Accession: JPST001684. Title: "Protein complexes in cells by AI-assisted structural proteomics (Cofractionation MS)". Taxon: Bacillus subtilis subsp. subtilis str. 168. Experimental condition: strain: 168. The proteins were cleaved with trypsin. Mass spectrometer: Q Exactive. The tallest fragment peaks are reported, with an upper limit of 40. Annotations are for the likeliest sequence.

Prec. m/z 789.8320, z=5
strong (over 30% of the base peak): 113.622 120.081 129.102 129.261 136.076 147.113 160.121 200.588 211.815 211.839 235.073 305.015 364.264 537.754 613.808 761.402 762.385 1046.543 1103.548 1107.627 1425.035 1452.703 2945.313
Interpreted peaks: 147.11 [y1] | 761.40 [y7] | 1046.54 [y10] | 1103.55 [y11] | 129.10 [y1-18]
Best hit: HMIRTLMIETPSVPGNLGRVATAIGLLGGDIGEVETVK
Probability: 60%